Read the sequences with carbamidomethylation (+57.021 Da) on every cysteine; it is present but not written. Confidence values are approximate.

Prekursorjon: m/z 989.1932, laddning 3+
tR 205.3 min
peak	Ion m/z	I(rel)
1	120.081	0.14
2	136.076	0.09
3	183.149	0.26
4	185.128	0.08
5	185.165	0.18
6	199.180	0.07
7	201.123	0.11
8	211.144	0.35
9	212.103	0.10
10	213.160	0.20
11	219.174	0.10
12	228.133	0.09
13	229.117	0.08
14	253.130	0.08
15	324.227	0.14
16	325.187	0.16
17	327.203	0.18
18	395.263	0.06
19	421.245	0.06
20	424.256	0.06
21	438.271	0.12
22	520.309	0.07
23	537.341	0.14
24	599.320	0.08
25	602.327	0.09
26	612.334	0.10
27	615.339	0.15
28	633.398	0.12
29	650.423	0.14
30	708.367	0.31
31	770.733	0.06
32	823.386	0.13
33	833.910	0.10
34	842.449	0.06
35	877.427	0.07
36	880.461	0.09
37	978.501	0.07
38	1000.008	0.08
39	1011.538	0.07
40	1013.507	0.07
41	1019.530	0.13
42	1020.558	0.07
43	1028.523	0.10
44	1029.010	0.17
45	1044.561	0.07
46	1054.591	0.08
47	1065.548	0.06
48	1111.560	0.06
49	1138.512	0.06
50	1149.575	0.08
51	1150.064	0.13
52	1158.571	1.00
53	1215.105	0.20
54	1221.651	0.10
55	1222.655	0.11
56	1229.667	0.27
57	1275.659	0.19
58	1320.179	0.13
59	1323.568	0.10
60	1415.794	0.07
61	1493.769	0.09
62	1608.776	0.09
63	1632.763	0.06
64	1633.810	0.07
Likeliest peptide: VLNPLLPYGPALIEHCLLEN(+0.98)GFSGNVK (90%)
PTMs: deamidation on N20
Theoretical neutral mass: 2964.5419 Da
Mass error: +5.3 ppm
Share of listed intensity explained: 57%
Protein match: Ribosome quality control complex subunit NEMF (NEMF, O60524)
Position in protein: 186-212
Neutral mass: 2964.558 Da
Order not shown by the fragments: V1-L2, P7-G9, P10-N20, G21-K27
Annotation: 708.367 = y7; 1000.008 = y18^2+; 1158.571 = y21^2+; 1215.105 = y22^2+; 1320.179 = y24^2+; 880.461 = y24^3+; 213.160 = b2; 327.203 = b3; 424.256 = b4; 537.341 = b5; 650.423 = b6; 1150.064 = y21-NH3^2+; 520.309 = b5-NH3; 633.398 = b6-NH3; 185.165 = a2; 183.149 = internal PL-CO; 185.128 = internal AL; 211.144 = internal PL; 212.103 = internal NP; 228.133 = internal LN; 324.227 = internal PLL; 325.187 = internal LNP; 395.263 = internal PALI; 438.271 = internal LNPL; 599.320 = internal PYGPAL; 120.081 = F immonium; 136.076 = Y immonium

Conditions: The sample comes from Homo sapiens. Sample details: material: prostate tissue, FFPE radical prostatectomy; extract: whole cell protein extract, FASP digest; method: super-SILAC spike-in, SAX fractionation, Q Exactive. Protease for the digest: trypsin. Fragmentation mode: HCD.